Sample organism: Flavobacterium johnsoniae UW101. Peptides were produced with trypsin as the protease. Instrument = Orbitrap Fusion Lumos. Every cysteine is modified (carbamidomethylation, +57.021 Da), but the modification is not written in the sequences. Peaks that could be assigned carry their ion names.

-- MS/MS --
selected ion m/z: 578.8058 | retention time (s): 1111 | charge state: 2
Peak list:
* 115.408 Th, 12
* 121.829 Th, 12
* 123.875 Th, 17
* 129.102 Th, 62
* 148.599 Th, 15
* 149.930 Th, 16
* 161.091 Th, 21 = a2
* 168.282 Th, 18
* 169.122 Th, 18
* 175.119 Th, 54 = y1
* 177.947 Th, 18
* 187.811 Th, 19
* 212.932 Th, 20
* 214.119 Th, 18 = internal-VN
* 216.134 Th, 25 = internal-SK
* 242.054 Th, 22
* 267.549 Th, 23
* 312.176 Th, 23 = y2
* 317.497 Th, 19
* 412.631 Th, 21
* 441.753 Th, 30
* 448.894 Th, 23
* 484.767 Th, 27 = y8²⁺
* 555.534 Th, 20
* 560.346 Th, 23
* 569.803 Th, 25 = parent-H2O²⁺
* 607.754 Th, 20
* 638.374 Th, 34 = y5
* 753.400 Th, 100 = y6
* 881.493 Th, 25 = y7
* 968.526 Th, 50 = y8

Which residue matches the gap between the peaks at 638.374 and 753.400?
The peaks are 115.026 apart, matching aspartate (D) with residue mass 115.027.

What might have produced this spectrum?
STSKDVNIHR
Reliability: 0.99

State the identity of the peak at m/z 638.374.
At m/z 638.374 the ion is y5, which denotes the last 5 residues (VNIHR), charge 1+.

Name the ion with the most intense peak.
The m/z 753.400 peak is y6, meaning the last 6 residues (DVNIHR), charge 1+.